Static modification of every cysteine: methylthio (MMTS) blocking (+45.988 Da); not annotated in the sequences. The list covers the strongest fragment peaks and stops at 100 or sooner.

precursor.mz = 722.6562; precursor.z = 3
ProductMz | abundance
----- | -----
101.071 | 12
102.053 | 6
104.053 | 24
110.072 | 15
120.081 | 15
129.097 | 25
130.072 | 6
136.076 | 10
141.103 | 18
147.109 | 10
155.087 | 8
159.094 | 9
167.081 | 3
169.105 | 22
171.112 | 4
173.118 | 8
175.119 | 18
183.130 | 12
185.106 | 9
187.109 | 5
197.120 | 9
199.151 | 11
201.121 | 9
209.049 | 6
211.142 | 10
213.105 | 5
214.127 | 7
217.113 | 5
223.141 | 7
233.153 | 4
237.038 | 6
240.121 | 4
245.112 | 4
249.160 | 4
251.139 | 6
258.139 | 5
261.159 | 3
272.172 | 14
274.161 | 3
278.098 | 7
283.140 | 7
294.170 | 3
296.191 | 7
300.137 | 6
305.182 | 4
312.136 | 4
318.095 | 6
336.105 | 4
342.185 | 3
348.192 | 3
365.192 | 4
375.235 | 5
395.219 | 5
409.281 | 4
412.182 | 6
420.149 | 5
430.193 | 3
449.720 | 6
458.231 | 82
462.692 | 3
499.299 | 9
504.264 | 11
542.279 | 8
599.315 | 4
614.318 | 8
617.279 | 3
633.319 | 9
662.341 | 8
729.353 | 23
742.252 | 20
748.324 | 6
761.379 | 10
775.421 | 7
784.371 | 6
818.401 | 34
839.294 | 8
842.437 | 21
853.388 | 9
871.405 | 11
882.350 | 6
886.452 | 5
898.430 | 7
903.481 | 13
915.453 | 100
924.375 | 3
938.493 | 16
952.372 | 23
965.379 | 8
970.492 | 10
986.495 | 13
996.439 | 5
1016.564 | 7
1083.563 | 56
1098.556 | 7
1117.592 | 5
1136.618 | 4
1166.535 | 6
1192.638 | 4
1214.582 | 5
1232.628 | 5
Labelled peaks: 175.119 is y1, 375.235 is y3, 633.319 is y5, 761.379 is y6, 818.401 is y7, 915.453 is y8, 458.231 is y8(2+), 986.495 is y9, 1083.563 is y10, 542.279 is y10(2+), 1214.582 is y11, 237.038 is b2, 336.105 is b3, 742.252 is b6, 839.294 is b7, 420.149 is b7(2+), 952.372 is b8, 996.439 is b18(2+), 898.430 is y8-NH3, 449.720 is y8-NH3(2+), 318.095 is b3-H2O, 187.109 is int(SV), 278.098 is int(CK), 283.140 is int(PGQ), 300.137 is int(MPA), 342.185 is int(PIM), 412.182 is int(PGQE), 101.071 is imm. Q, 104.053 is imm. M
Peptide call: CSVCKEPIMPAPGQEETVR (confident)
PTMs: only the fixed ones | Elemental formula: C88H148N24O29S5 | Error: +0.9 ppm | Precursor neutral mass: 2164.947 Da

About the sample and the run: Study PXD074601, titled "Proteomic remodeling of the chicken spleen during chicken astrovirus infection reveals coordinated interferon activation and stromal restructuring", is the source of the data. Organism of origin: Gallus gallus. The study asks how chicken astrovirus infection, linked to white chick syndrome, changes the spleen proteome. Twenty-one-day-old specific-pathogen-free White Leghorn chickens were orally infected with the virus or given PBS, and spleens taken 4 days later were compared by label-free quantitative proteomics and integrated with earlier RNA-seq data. The enzyme used for digestion was trypsin. The instrument in this experiment was Q Exactive.